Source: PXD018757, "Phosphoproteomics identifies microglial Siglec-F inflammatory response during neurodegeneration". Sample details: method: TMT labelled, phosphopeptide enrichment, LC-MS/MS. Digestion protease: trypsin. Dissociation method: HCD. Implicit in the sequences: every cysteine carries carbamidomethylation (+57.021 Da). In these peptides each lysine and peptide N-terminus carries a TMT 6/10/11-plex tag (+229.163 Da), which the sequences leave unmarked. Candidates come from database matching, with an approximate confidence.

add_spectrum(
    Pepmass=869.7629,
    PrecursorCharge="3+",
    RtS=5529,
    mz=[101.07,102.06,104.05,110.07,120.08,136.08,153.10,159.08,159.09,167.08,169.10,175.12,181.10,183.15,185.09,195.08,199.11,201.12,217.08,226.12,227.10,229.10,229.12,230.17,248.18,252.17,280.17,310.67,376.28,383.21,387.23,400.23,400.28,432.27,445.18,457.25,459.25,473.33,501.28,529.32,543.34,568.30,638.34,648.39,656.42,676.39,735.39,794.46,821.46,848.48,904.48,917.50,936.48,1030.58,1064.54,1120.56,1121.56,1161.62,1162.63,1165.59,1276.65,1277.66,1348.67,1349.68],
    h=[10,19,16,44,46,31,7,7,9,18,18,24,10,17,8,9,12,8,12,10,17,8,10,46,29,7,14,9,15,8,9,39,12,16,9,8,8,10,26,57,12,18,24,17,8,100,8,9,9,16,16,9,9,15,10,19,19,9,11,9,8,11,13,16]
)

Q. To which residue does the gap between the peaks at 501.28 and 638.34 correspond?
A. With a residue mass of 137.06, histidine (H) matches the gap of 137.06.

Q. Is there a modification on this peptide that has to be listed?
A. Yes, the peptide bears phosphorylation on S13.

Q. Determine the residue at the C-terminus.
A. R (arginine).

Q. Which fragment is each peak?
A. 101.07: Q immonium, 102.06: E immonium, 104.05: M immonium, 110.07: H immonium, 120.08: F immonium, 175.12: y(1), 181.10: int. TP-H2O, 199.11: int. TP, 201.12: int. DL-CO, 217.08: int. TD, 226.12: int. PQ, 229.10: int. PM, 229.12: int. DL, 230.17: tag ion, 310.67: y(5)-H2O++, 383.21: y(3)-NH3, 400.23: y(3), 400.28: b(2), 445.18: int. PMTD, 459.25: y(8)-H3PO4++, 501.28: y(4), 529.32: b(3), 638.34: y(5), 648.39: a(4), 676.39: b(4), 848.48: y(7), 904.48: b(6), 917.50: y(8)-H3PO4, 1030.58: y(9)-H3PO4, 1120.56: b(8), 1121.56: b(8) iso1, 1161.62: y(10)-H3PO4, 1162.63: y(10)-H3PO4 iso1, 1276.65: y(11)-H3PO4, 1277.66: y(11)-H3PO4 iso1, 1348.67: b(10), 1349.68: b(10) iso1

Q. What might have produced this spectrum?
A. GLEFPMTDLDMLS(+79.97)PIHTPQR (very strong, 99%)

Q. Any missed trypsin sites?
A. None present.